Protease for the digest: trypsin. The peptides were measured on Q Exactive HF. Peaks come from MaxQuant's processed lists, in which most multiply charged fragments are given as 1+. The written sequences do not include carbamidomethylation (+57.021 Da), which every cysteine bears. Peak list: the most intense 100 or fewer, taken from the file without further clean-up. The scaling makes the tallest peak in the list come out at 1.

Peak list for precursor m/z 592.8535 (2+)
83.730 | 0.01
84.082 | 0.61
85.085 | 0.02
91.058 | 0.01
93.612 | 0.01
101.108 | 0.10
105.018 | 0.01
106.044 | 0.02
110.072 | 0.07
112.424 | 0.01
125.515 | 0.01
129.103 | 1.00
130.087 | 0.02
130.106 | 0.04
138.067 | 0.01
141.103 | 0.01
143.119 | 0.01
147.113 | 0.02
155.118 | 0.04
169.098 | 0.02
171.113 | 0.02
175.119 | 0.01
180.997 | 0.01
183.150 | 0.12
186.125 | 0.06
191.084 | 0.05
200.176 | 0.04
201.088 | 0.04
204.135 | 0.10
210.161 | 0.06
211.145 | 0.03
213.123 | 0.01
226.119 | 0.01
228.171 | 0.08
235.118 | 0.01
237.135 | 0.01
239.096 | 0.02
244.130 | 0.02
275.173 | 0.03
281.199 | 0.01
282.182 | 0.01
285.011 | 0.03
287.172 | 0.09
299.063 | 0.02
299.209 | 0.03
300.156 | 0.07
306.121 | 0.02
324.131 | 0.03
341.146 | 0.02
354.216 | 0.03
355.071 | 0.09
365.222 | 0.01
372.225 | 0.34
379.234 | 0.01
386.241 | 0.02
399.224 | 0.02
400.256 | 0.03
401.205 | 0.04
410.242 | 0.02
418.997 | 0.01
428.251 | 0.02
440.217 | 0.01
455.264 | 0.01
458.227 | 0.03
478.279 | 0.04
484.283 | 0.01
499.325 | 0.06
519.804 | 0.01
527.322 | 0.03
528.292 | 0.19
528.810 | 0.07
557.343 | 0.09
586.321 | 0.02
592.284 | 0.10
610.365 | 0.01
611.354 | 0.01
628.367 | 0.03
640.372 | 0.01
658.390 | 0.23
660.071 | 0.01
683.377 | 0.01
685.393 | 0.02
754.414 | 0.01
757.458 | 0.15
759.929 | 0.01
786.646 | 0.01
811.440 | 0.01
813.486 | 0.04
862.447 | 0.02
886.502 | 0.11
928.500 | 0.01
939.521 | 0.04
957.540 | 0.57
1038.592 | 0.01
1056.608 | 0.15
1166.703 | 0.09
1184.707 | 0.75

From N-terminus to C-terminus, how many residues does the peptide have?
Its length is 12 residues.

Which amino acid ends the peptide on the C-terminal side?
K (lysine).

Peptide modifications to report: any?
None to report.

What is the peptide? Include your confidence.
KVAEVTGKPAGK
Match confidence: confident
Not ruled out: none found

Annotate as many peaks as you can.
y1	147.11
y2	204.14
y3	275.17
y4	372.23
y6	557.34
y7	658.39
y8	757.46
y8^2+	379.23
y9	886.50
y10	957.54
y11	1056.61
y11^2+	528.81
b2	228.17
b3	299.21
b4	428.25
b5	527.32
b6	628.37
b7	685.39
b8	813.49
b11	1038.59
b11^2+	519.80
y1-H2O	129.10
y1-NH3	130.09
y2-H2O	186.13
y4-H2O	354.22
y10-H2O	939.52
b2-H2O	210.16
b2-NH3	211.15
b3-H2O	281.20
b3-NH3	282.18
b4-H2O	410.24
a1	101.11
a2	200.18
a4	400.26
a5	499.33
precursor	1184.71
internal PAG	226.12
internal TGK	287.17
internal VAE	300.16
internal VTGK	386.24
internal VAEV	399.22
internal AEVT	401.21
immonium K-NH3	84.08
immonium K-NH3 isotope	85.09
y1-H2O isotope	130.11

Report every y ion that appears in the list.
y1, y2, y3, y4, y6, y7, y8, y9, y10 and y11.

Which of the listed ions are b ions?
b2, b3, b4, b5, b6, b7, b8 and b11.

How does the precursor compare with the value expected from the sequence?
Using the theoretical m/z of 592.8535, one obtains an error of 0.0 ppm.

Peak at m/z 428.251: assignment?
The ion at m/z 428.251 is b4, corresponding to the first 4 residues (KVAE), charge 1+.